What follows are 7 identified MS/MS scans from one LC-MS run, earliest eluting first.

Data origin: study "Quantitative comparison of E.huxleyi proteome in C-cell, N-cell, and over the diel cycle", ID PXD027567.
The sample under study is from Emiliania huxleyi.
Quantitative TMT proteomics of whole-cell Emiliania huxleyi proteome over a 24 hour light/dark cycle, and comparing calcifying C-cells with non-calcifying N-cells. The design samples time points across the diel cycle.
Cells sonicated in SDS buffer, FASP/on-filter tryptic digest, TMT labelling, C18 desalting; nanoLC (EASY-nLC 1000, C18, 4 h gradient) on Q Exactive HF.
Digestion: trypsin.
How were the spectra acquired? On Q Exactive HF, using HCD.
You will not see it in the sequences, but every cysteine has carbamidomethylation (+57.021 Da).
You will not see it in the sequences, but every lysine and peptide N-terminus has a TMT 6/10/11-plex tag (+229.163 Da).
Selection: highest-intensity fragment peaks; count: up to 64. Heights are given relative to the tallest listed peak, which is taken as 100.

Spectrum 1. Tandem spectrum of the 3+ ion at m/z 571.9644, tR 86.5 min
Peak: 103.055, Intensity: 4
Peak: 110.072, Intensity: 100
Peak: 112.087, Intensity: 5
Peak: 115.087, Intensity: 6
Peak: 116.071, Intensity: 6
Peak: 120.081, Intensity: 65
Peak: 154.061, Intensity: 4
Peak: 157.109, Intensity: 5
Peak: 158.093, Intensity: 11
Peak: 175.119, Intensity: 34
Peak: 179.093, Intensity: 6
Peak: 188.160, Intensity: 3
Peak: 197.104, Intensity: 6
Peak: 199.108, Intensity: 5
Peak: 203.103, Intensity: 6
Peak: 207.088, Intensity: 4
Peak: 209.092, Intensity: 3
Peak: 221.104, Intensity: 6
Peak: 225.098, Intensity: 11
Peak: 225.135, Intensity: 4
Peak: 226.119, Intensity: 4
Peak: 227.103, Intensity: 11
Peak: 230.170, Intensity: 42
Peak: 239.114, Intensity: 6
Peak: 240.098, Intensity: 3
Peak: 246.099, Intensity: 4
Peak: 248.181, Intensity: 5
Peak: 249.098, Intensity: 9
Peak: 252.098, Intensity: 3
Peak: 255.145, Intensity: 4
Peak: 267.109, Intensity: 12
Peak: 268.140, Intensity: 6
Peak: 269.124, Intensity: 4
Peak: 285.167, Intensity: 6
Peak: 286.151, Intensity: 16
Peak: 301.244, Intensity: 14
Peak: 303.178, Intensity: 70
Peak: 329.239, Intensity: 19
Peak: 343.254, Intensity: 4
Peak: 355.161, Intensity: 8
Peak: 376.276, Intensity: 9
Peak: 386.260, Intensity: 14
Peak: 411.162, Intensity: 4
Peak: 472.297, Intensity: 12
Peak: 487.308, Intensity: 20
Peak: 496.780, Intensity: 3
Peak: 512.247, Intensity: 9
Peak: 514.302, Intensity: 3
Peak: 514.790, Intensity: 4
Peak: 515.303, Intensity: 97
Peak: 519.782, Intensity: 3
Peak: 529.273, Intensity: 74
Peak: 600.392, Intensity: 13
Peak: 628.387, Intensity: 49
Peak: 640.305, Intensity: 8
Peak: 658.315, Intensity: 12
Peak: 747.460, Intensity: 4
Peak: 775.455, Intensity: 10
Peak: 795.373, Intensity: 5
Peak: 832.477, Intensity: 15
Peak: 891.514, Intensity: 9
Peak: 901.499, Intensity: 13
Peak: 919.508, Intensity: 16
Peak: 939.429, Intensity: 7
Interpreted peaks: 110.072 immonium H, 112.087 immonium R-NH3, 120.081 immonium F, 157.109 y1-H2O, 158.093 y1-NH3, 175.119 y1, 197.104 int. SH-CO, 199.108 int. EP-CO, 207.088 int. SH-H2O, 209.092 int. EP-H2O, 225.098 int. SH, 227.103 int. EP, 230.170 tag ion, 239.114 int. HE-CO, 249.098 int. HE-H2O, 267.109 int. HE, 285.167 y2-H2O, 286.151 y2-NH3, 301.244 a1, 303.178 y2, 329.239 b1, 355.161 int. PEQ, 386.260 b2, 411.162 int. GSHE, 487.308 a3, 512.247 y4-NH3, 515.303 b3, 519.782 b8-H2O^2, 529.273 y4, 600.392 a4, 628.387 b4, 640.305 y5-H2O, 658.315 y5, 747.460 a5, 775.455 b5, 795.373 y6, 832.477 b6, 891.514 a7, 901.499 b7-H2O, 919.508 b7, 939.429 y8
Putative peptide: VGEIFGSHEPEQR (99%)
Modifications: only the fixed ones | Precursor mass error: +1.7 ppm

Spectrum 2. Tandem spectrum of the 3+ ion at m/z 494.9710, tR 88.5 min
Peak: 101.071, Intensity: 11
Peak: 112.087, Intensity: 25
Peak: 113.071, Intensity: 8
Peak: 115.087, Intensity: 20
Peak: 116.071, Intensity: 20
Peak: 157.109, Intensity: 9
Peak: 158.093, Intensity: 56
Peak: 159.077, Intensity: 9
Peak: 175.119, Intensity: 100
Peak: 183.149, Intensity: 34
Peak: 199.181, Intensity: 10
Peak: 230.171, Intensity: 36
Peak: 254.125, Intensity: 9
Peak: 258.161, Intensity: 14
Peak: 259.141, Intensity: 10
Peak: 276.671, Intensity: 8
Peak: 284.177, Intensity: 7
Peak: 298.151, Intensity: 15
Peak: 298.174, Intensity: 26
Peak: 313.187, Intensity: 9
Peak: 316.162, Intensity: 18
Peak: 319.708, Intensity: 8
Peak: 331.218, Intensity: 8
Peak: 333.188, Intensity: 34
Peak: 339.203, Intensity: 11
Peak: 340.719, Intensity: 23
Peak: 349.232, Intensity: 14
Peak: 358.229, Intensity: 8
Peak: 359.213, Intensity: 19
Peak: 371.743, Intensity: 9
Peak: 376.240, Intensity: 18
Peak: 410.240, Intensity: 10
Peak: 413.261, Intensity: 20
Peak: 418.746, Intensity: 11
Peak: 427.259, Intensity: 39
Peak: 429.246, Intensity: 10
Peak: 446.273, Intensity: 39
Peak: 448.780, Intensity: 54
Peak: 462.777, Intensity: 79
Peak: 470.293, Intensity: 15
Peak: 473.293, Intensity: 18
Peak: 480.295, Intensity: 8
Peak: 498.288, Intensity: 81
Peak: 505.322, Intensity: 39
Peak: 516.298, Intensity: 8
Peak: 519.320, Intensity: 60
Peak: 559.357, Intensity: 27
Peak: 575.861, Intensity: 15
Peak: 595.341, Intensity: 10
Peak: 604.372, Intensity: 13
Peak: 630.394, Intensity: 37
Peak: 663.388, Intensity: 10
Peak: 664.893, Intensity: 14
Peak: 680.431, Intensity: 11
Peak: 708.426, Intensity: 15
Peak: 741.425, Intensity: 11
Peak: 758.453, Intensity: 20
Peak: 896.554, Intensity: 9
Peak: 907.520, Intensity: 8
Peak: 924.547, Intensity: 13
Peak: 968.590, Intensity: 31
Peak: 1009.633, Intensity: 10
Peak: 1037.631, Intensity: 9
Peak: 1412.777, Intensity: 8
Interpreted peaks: 101.071 immonium Q, 112.087 immonium R-NH3, 157.109 y1-H2O, 158.093 y1-NH3, 159.077 int. GT, 175.119 y1, 230.171 tag ion, 258.161 b2^2, 259.141 y2-NH3, 298.174 b3-NH3^2, 313.187 int. IQA, 316.162 y3-NH3, 331.218 a1, 333.188 y3, 339.203 int. PIQ, 359.213 b1, 410.240 int. PIQA, 418.746 b5-NH3^2, 427.259 b5^2, 429.246 y4-NH3, 446.273 y4, 462.777 b6^2, 498.288 b2-NH3, 519.320 b7^2, 559.357 y5, 575.861 b8^2, 595.341 b3-NH3, 604.372 b9^2, 630.394 y6, 708.426 b4-NH3, 741.425 y7-NH3, 758.453 y7, 896.554 a6, 907.520 b6-NH3, 924.547 b6, 968.590 y9, 1009.633 a7, 1037.631 b7
Putative peptide: ERPIQALIGTR (99%)
Modifications: only the fixed ones | Precursor mass error: +2.1 ppm

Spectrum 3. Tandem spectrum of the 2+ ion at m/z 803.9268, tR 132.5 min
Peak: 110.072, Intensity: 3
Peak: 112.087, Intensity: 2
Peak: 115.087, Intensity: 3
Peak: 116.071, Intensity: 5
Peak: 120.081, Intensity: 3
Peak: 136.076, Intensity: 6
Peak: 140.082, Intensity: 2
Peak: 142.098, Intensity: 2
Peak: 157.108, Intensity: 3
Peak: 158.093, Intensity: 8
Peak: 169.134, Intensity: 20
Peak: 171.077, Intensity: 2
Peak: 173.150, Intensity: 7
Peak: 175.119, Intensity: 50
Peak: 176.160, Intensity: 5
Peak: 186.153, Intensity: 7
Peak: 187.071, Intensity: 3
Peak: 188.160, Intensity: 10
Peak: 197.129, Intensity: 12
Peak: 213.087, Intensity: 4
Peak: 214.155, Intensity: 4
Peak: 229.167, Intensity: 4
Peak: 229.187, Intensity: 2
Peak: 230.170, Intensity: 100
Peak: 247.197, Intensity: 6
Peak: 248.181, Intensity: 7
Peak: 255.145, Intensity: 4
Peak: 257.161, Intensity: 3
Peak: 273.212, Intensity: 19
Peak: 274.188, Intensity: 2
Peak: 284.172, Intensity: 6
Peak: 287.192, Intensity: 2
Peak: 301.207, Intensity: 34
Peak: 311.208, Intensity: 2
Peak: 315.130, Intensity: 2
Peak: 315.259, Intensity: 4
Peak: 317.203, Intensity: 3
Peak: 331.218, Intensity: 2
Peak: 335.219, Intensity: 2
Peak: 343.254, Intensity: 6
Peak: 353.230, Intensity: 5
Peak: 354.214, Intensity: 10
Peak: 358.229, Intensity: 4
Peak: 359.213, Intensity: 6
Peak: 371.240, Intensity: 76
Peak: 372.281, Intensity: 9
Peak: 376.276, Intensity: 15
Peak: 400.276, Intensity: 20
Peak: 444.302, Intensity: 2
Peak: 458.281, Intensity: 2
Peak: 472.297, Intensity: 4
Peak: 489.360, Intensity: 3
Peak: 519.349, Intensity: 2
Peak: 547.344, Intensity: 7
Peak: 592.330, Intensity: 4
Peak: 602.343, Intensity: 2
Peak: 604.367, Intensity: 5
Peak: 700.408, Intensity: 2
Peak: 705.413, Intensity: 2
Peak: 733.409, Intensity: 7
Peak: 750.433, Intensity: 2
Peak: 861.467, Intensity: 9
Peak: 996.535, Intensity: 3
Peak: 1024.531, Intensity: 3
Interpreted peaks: 112.087 immonium R-NH3, 120.081 immonium F, 136.076 immonium Y, 157.108 y1-H2O, 158.093 y1-NH3, 169.134 int. PV-CO, 175.119 y1, 187.071 int. GE, 197.129 int. PV, 213.087 int. PD, 230.170 tag ion, 257.161 y2-NH3, 273.212 a1, 274.188 y2, 301.207 b1, 315.130 int. GEQ, 353.230 y3-H2O, 354.214 y3-NH3, 371.240 y3, 372.281 a2, 400.276 b2, 519.349 a3, 547.344 b3, 604.367 b4, 705.413 a5, 733.409 b5, 861.467 b6, 996.535 a7, 1024.531 b7
Putative peptide: AVFGEQYPDPVR (99%)
Modifications: only the fixed ones | Precursor mass error: +2.3 ppm

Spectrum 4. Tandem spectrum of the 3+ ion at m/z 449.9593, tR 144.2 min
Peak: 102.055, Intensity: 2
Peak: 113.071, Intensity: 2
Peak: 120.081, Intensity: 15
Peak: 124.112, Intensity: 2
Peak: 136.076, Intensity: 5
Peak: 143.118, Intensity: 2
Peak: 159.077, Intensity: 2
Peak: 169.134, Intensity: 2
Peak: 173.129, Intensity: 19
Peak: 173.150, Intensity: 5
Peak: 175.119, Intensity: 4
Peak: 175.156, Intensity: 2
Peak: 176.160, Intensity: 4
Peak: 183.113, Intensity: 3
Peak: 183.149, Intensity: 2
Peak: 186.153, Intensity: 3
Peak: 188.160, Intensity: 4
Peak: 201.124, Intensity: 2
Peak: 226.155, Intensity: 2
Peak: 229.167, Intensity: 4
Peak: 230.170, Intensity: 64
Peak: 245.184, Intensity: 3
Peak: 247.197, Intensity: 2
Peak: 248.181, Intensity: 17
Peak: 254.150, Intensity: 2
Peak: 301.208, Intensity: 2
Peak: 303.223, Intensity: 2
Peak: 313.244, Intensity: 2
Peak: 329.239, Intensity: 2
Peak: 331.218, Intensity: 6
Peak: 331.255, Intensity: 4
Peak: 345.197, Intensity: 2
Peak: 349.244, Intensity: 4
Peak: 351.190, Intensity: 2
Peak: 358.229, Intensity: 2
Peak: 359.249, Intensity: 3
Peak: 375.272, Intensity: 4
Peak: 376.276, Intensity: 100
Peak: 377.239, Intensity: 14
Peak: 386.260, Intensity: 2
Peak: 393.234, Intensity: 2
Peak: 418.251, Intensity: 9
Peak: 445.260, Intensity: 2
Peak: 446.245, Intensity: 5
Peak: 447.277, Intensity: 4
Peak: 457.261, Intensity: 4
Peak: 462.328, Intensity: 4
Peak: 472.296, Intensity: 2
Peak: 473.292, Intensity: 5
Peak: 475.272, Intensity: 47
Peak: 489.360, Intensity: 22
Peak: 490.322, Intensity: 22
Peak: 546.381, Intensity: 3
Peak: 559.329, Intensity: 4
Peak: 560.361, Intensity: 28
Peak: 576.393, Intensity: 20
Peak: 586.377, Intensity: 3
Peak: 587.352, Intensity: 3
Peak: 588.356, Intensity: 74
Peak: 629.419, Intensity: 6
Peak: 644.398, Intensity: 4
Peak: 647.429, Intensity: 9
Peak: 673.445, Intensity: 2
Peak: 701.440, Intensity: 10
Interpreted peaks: 159.077 int. AS, 173.129 int. SL-CO, 183.113 int. SL-H2O, 201.124 int. SL, 230.170 tag ion, 245.184 y2^2, 303.223 a1, 331.218 b1, 359.249 y1-NH3, 376.276 y1, 418.251 b2, 447.277 a3, 457.261 b3-H2O, 475.272 b3, 489.360 y2, 560.361 a4, 576.393 y3, 588.356 b4, 629.419 y4-H2O, 647.429 y4, 673.445 a5, 701.440 b5
Putative peptide: TSGLIASLK (99%)
Modifications: only the fixed ones | Precursor mass error: +1.6 ppm

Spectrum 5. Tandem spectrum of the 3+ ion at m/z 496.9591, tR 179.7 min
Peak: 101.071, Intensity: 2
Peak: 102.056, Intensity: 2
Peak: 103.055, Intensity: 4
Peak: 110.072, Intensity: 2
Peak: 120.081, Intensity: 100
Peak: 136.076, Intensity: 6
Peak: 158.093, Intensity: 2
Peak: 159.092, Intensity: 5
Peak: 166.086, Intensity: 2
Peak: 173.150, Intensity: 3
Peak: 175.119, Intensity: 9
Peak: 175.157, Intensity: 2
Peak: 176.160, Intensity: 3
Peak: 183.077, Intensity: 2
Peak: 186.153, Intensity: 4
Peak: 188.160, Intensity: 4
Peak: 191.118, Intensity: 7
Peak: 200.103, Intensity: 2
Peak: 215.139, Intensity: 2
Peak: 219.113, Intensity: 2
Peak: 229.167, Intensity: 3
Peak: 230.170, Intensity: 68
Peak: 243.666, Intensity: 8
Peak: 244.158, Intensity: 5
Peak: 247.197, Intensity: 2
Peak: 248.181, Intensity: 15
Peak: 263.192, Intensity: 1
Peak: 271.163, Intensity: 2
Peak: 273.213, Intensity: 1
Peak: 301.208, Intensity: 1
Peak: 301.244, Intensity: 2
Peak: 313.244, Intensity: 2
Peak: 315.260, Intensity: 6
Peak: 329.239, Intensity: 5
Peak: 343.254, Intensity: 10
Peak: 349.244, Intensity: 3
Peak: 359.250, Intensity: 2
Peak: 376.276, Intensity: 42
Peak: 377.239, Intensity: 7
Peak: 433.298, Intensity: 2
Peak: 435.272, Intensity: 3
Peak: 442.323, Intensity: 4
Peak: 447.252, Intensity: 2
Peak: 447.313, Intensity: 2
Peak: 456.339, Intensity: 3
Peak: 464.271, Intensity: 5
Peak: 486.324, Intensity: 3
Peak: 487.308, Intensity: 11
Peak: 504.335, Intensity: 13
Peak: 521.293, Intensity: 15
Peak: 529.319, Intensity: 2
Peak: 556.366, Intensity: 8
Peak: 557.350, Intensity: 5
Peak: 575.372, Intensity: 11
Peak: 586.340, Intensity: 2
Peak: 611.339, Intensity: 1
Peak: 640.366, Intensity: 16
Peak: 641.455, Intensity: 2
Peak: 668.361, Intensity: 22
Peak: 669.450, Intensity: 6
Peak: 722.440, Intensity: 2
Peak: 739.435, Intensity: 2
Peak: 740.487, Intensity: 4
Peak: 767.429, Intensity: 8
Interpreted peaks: 101.071 immonium Q, 120.081 immonium F, 191.118 int. FA-CO, 200.103 int. AQ, 219.113 int. FA, 230.170 tag ion, 244.158 y2-NH3^2, 349.244 a1, 359.250 y1-NH3, 376.276 y1, 377.239 b1, 464.271 b2, 486.324 y2-H2O, 487.308 y2-NH3, 504.335 y2, 521.293 b3, 575.372 y3, 640.366 a4, 668.361 b4, 722.440 y4, 739.435 a5, 767.429 b5
Putative peptide: FSGFVFAQK (99%)
Modifications: only the fixed ones | Precursor mass error: +0.8 ppm | Species: Emiliania huxleyi

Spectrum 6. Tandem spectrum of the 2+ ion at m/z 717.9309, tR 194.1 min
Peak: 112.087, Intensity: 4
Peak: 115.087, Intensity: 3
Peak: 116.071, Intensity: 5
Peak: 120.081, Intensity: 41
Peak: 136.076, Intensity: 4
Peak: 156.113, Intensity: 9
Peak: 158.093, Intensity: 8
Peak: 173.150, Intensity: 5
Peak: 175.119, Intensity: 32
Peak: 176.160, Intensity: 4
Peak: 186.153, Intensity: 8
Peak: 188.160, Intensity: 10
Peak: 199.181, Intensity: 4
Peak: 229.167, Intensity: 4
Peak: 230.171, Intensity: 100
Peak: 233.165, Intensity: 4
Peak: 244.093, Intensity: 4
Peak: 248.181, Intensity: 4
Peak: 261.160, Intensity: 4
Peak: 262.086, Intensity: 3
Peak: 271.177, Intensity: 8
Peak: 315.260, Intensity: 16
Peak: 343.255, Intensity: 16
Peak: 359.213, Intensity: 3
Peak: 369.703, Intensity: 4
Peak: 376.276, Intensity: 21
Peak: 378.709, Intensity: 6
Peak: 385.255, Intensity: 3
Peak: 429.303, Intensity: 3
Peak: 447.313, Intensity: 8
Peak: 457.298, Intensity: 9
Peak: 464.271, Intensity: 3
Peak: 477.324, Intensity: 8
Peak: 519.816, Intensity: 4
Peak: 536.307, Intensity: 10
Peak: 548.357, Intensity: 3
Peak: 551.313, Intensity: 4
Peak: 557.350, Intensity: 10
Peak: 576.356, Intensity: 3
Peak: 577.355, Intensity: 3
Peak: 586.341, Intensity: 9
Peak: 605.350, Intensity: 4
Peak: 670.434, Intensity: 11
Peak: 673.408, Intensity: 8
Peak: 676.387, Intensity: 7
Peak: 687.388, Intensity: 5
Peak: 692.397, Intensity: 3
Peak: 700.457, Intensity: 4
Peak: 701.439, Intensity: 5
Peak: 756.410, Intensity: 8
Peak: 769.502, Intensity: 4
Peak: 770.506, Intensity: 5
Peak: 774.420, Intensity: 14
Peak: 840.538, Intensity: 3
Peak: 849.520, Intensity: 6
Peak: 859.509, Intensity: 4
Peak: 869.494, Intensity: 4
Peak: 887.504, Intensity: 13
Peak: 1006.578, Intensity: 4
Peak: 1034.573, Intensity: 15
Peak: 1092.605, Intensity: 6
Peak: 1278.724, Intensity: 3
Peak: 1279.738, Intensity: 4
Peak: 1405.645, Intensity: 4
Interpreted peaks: 112.087 immonium R-NH3, 120.081 immonium F, 158.093 y1-NH3, 175.119 y1, 230.171 tag ion, 271.177 y2-NH3, 315.260 a1, 343.255 b1, 429.303 a2, 457.298 b2, 548.357 y4, 586.341 b3, 687.388 b4, 756.410 b5-H2O, 774.420 b5, 849.520 y7, 859.509 a6, 869.494 b6-H2O, 887.504 b6, 1006.578 a7, 1034.573 b7, 1092.605 y9
Putative peptide: LNETSLFILR (99%)
Modifications: only the fixed ones | Precursor mass error: +1.9 ppm | Species: Emiliania huxleyi
Looks chimeric with: LVDLVANM(ox)AVADGVCK (3+, m/z 717.07): 376.276 y1, 536.307 y2, 557.350 b3, 670.434 b4, 692.397 y4, 769.502 b5, 840.538 b6

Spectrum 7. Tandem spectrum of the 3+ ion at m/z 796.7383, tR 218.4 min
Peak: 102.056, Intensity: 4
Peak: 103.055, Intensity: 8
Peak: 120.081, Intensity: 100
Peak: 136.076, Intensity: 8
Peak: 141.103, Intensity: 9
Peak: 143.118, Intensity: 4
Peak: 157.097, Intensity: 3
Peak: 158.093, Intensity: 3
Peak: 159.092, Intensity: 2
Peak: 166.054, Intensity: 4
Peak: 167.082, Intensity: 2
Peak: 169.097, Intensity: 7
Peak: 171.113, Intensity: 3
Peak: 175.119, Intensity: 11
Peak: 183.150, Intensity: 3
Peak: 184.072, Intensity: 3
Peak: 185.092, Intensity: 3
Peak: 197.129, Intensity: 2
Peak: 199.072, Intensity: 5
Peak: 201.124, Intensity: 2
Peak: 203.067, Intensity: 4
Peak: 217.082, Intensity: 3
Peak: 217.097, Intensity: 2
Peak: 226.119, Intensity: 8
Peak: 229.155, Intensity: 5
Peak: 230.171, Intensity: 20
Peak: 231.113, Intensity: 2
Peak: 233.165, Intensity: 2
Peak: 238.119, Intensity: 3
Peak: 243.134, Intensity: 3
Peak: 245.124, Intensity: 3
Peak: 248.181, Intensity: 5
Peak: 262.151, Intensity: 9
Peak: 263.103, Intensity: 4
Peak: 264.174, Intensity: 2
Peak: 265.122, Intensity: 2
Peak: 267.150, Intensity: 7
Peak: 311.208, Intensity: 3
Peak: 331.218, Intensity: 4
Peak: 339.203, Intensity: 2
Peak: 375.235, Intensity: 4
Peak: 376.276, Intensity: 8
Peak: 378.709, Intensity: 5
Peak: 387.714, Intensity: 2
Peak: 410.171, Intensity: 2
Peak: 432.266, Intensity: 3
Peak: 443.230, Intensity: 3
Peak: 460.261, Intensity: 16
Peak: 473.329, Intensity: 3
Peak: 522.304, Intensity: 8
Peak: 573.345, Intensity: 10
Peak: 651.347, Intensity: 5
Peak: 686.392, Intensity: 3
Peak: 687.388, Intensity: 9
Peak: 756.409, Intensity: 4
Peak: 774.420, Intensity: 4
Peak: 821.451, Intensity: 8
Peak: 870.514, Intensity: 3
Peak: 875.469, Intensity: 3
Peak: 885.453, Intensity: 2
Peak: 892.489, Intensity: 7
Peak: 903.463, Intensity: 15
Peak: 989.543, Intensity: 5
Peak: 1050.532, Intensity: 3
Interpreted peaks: 102.056 immonium E, 120.081 immonium F, 141.103 int. PA-CO, 143.118 int. GL-CO, 157.097 int. SP-CO, 158.093 y1-NH3, 167.082 int. SP-H2O, 169.097 int. PA, 171.113 int. GL, 175.119 y1, 185.092 int. SP, 199.072 int. SE-H2O, 201.124 int. IS, 203.067 int. DS, 217.082 int. SE, 226.119 int. PAG, 230.171 tag ion, 243.134 int. EI, 245.124 y2-NH3, 262.151 y2, 263.103 int. FD, 331.218 b1, 339.203 int. PAGL, 375.235 y3, 410.171 int. FFD, 432.266 a2, 460.261 b2, 522.304 y4, 573.345 b3, 651.347 y5, 687.388 b4, 756.409 b5-H2O, 774.420 b5, 821.451 y7, 875.469 y8-NH3, 885.453 b6-H2O, 892.489 y8, 903.463 b6, 989.543 y9, 1050.532 b7
Putative peptide: TEINSEFFDSPAGLEFISR (99%)
Modifications: only the fixed ones | Precursor mass error: +3.5 ppm